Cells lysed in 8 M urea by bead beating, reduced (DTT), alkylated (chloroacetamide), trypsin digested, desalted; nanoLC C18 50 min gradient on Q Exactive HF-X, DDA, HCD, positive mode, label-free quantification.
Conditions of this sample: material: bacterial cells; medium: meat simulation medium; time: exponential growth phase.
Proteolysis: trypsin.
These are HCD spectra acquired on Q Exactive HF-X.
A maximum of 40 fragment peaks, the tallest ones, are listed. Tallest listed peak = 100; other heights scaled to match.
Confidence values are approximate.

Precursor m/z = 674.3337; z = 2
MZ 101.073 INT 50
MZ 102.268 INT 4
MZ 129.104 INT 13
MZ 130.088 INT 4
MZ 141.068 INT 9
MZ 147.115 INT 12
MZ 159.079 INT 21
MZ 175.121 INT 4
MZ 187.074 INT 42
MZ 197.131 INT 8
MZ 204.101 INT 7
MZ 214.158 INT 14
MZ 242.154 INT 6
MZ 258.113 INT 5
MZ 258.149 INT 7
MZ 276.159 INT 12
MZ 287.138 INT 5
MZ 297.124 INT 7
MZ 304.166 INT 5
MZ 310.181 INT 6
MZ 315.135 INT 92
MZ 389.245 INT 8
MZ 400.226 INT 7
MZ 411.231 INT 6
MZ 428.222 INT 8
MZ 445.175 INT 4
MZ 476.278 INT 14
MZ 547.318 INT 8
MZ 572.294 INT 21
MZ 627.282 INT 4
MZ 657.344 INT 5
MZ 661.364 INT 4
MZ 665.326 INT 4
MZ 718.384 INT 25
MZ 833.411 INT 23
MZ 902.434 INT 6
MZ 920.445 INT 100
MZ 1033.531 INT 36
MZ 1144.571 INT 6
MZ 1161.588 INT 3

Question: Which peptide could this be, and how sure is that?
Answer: GEQISDGNASIEK, 99%

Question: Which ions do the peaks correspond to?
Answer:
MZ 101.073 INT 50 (immonium Q)
MZ 102.268 INT 4 (n/a)
MZ 129.104 INT 13 (y1-H2O)
MZ 130.088 INT 4 (y1-NH3)
MZ 141.068 INT 9 (n/a)
MZ 147.115 INT 12 (y1)
MZ 159.079 INT 21 (a2)
MZ 175.121 INT 4 (n/a)
MZ 187.074 INT 42 (b2)
MZ 197.131 INT 8 (n/a)
MZ 204.101 INT 7 (n/a)
MZ 214.158 INT 14 (internal-QI-CO)
MZ 242.154 INT 6 (internal-QI)
MZ 258.113 INT 5 (internal-EQ)
MZ 258.149 INT 7 (y2-H2O)
MZ 276.159 INT 12 (y2)
MZ 287.138 INT 5 (a3)
MZ 297.124 INT 7 (b3-H2O)
MZ 304.166 INT 5 (n/a)
MZ 310.181 INT 6 (n/a)
MZ 315.135 INT 92 (b3)
MZ 389.245 INT 8 (y3)
MZ 400.226 INT 7 (a4)
MZ 411.231 INT 6 (n/a)
MZ 428.222 INT 8 (b4)
MZ 445.175 INT 4 (n/a)
MZ 476.278 INT 14 (y4)
MZ 547.318 INT 8 (y5)
MZ 572.294 INT 21 (y11-H2O^2)
MZ 627.282 INT 4 (n/a)
MZ 657.344 INT 5 (n/a)
MZ 661.364 INT 4 (y6)
MZ 665.326 INT 4 (p-H2O^2)
MZ 718.384 INT 25 (y7)
MZ 833.411 INT 23 (y8)
MZ 902.434 INT 6 (y9-H2O)
MZ 920.445 INT 100 (y9)
MZ 1033.531 INT 36 (y10)
MZ 1144.571 INT 6 (y11-NH3)
MZ 1161.588 INT 3 (y11)